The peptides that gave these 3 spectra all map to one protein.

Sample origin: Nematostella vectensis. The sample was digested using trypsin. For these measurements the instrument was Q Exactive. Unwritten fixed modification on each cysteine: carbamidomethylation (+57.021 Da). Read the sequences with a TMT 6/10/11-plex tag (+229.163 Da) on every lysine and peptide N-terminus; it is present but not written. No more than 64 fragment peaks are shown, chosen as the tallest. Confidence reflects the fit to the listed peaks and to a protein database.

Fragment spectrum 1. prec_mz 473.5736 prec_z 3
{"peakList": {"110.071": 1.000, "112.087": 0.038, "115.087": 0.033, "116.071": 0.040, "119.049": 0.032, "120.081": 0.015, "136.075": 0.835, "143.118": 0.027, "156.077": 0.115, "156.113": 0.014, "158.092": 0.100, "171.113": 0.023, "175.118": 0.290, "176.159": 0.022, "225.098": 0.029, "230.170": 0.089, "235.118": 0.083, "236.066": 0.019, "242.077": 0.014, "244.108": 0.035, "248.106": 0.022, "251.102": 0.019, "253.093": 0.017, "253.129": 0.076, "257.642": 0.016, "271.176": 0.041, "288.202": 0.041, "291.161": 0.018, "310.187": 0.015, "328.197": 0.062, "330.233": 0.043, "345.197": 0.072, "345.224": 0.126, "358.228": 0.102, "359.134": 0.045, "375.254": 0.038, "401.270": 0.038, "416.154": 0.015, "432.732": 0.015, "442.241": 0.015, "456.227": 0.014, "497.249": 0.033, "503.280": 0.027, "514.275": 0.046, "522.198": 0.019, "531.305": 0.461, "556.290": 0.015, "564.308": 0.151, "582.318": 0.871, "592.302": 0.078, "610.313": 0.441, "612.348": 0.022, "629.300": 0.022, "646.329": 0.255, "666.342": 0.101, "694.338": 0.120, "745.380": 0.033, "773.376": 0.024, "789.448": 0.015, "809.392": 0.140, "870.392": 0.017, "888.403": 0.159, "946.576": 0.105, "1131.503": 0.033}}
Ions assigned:
ion	m/z
imm(H)	110.071
imm(R-NH3)	112.087
imm(Y)	136.075
int. GL-CO	143.118
y1-NH3	158.092
int. GL	171.113
y1	175.118
int. DH-CO	225.098
whole tag	230.170
int. WG	244.108
int. DH	253.093
y4-NH3(2+)	257.642
y2-NH3	271.176
y2	288.202
y3-NH3	328.197
a1	330.233
y3	345.224
b1	358.228
int. DWG	359.134
int. DHY	416.154
b2-NH3	456.227
y4-NH3	514.275
int. YDWG	522.198
y4	531.305
a3	582.318
b3-H2O	592.302
b3	610.313
y5-NH3	629.300
y5	646.329
a4	745.380
b4	773.376
y6	809.392
b5-H2O	870.392
b5	888.403
b7	1131.503
First choice: QDHYDWGLR
Confidence: 99%
Could also be: -

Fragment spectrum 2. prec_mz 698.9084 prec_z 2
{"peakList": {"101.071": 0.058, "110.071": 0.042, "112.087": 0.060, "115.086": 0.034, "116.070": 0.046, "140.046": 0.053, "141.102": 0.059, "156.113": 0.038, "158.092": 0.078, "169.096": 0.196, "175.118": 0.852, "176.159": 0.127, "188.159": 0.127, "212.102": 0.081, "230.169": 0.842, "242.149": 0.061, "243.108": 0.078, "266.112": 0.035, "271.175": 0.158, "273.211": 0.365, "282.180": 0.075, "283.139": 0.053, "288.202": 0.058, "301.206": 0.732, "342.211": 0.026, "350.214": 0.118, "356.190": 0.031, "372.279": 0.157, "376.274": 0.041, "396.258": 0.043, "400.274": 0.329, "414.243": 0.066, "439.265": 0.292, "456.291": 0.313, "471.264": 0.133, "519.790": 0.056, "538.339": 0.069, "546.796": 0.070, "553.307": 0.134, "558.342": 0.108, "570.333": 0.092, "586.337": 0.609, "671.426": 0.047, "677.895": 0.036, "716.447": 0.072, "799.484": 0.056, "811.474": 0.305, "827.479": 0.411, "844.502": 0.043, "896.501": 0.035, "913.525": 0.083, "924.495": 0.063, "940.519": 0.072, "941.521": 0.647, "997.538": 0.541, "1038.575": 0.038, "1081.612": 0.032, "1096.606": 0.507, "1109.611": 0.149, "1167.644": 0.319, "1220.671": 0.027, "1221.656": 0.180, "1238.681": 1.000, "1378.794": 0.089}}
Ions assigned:
ion	m/z
imm(Q)	101.071
imm(R-NH3)	112.087
int. PA-CO	141.102
y1-NH3	158.092
int. PA	169.096
y1	175.118
int. NP	212.102
whole tag	230.169
int. LQ	242.149
int. QN	243.108
y2-NH3	271.175
a1	273.211
int. PAI	282.180
int. NPA	283.139
y2	288.202
b1	301.206
y3-NH3	342.211
int. LQN	356.190
a2	372.279
b2	400.274
y4-NH3	439.265
y4	456.291
y5-NH3	553.307
a4	558.342
y5	570.333
b4	586.337
a6	799.484
y7	811.474
b6	827.479
a7	913.525
b7-NH3	924.495
y8	940.519
b7	941.521
y9	997.538
b8	1038.575
a9	1081.612
y10	1096.606
b9	1109.611
First choice: AVGELQNPAIR
Confidence: 99%
Could also be: -

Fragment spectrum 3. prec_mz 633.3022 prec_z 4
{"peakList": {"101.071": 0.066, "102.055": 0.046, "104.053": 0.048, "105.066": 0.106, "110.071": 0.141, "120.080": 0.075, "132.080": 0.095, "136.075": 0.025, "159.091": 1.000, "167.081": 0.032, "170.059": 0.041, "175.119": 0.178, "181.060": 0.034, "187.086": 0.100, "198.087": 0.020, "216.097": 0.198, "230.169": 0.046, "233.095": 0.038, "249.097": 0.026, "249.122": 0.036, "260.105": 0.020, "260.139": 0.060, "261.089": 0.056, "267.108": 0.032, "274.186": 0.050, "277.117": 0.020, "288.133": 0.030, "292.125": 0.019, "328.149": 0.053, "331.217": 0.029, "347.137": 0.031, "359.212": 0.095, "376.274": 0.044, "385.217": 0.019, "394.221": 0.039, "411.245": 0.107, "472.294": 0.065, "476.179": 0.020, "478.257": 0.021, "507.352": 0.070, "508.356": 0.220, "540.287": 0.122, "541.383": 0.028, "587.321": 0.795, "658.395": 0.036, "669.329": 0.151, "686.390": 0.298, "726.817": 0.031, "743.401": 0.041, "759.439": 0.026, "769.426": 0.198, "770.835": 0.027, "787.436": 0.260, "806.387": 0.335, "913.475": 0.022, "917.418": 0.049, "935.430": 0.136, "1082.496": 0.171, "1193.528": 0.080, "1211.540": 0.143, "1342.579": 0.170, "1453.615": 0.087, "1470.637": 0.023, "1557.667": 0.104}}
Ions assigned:
ion	m/z
imm(Q)	101.071
imm(E)	102.055
imm(M)	104.053
imm(H)	110.071
imm(F)	120.080
imm(W)	159.091
y1	175.119
int. SQ-H2O	198.087
int. SQ	216.097
whole tag	230.169
int. ME-CO	233.095
int. EH-H2O	249.097
int. EF-CO	249.122
int. QM	260.105
int. TW-CO	260.139
int. ME	261.089
int. EH	267.108
y2	274.186
int. EF	277.117
int. TW	288.133
a1	331.217
int. SQM	347.137
b1	359.212
y3-NH3	394.221
y3	411.245
b2	472.294
int. SQME	476.179
y4	540.287
b3	587.321
a4	658.395
y5	669.329
b4	686.390
y11-H2O(2+)	726.817
a5	759.439
b5-H2O	769.426
b5	787.436
y6	806.387
y7-H2O	917.418
y7	935.430
y8	1082.496
y9-H2O	1193.528
y9	1211.540
y10	1342.579
y11-NH3	1453.615
y11	1470.637
y12	1557.667
First choice: ELDVTWSQMEFEHEEHVR
Confidence: 99%
Could also be: -

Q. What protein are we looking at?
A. AAA+ ATPase domain-containing protein (NEMVEDRAFT_v1g159788, A7RKK0).